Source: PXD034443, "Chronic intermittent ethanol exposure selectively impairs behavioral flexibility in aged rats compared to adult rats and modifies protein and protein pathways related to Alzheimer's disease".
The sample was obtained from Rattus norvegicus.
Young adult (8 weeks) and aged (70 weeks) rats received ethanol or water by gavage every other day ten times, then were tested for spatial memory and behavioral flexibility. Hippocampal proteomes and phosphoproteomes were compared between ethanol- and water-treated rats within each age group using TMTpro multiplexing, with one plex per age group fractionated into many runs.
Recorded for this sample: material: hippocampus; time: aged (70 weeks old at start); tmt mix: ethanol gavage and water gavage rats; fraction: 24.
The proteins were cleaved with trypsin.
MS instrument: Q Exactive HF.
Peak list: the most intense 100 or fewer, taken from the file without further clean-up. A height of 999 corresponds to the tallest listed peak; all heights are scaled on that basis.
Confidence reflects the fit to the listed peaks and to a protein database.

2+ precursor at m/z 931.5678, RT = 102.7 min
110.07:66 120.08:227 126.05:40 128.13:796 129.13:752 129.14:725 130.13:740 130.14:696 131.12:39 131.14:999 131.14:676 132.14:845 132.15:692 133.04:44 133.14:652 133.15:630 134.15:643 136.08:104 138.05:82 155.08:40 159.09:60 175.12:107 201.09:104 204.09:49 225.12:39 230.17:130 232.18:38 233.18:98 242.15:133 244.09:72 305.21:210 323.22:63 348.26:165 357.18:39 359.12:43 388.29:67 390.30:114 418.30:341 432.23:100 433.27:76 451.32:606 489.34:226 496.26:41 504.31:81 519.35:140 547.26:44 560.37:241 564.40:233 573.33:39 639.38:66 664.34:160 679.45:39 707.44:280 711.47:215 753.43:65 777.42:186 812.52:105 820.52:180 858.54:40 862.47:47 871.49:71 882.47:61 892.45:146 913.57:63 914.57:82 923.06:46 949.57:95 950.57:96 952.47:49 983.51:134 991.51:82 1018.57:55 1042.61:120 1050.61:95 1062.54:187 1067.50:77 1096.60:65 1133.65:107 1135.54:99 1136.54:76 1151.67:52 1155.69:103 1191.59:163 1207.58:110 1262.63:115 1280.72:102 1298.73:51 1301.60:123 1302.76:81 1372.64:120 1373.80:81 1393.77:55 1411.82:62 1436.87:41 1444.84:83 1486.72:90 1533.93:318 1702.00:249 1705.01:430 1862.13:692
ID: [TMTpro]-LAAFLETTFLK[TMTpro], secure, 99%
PTMs: a TMTpro tag on the N-terminus and a TMTpro tag on K11; Formula: C77[13C]14H146N14[15N]4O22; Theoretical neutral mass: 1861.1210 Da; Error: +0.0 ppm; Share of listed intensity explained: 71%; Cleavages seen: 10 of 10; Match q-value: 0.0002; Order not shown by the fragments: none
Annotated peaks: 451.32 y1; 564.40 y2; 711.47 y3; 812.52 y4; 913.57 y5; 1042.61 y6; 1155.69 y7; 1302.76 y8; 1373.80 y9; 1444.84 y10; 418.30 b1; 489.34 b2; 560.37 b3; 707.44 b4; 820.52 b5; 949.57 b6; 1050.61 b7; 1151.67 b8; 1298.73 b9; 1411.82 b10; 1133.65 b8-H2O; 1280.72 b9-H2O; 390.30 a1; 679.45 a4; 1862.13 p; 120.08 Imm-F; 305.21 intact tag; 128.13 reporter; 129.13 reporter; 129.14 reporter; 130.13 reporter; 130.14 reporter; 131.14 reporter; 131.14 reporter; 132.14 reporter; 132.15 reporter; 133.14 reporter; 133.15 reporter; 134.15 reporter; 950.57 b6 13C
Probably co-isolated: [TMTpro]-QAC[Carbamidomethyl]LDQDAVIASFDQLYDAWR/3 at m/z 930.46, with 175.12 y1; 432.23 y3; 504.31 b2; 547.26 y4; 664.34 b3; 777.42 b4; 892.45 b5; 1135.54 b7